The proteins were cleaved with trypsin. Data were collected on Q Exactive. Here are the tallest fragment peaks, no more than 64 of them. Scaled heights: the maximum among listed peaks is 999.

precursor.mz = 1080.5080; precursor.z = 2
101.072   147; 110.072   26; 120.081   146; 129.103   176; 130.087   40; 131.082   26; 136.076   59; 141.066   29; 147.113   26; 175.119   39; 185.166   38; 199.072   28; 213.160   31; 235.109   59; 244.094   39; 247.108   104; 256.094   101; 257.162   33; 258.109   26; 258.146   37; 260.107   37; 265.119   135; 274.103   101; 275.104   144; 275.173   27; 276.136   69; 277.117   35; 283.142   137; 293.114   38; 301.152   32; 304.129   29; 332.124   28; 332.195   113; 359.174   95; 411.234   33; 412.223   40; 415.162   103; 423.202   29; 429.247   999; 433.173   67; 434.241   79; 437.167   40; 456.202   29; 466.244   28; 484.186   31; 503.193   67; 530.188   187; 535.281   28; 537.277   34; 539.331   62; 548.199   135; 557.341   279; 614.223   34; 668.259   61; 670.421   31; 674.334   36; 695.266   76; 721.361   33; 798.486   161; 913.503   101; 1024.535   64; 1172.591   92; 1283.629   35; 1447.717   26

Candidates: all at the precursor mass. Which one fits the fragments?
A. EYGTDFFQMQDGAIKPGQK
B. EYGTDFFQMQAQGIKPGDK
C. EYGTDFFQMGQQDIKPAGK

Option A. Matched ions (b and y): 11 for A, 5 for B and 5 for C.

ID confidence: confident, 99%
What each peak is:
147.113 y_1
275.173 y_2
332.195 y_3
429.247 y_4
557.341 y_5
670.421 y_6
798.486 y_8
913.503 y_9
1172.591 y_11
1447.717 y_13
293.114 b_2
129.103 y_1-H2O
130.087 y_1-NH3
257.162 y_2-H2O
258.146 y_2-NH3
411.234 y_4-H2O
412.223 y_4-NH3
1024.535 y_10-NH3
1283.629 y_12-NH3
275.104 b_2-H2O
332.124 b_3-H2O
433.173 b_4-H2O
548.199 b_5-H2O
695.266 b_6-H2O
265.119 a_2
244.094 int(QD)
256.094 int(GTD-H2O)
260.107 int(QM)
274.103 int(GTD)
276.136 int(FQ)
283.142 int(PGQ)
423.202 int(FFQ)
437.167 int(YGTD)
503.193 int(QMQD)
101.072 Imm-Q
120.081 Imm-F
136.076 Imm-Y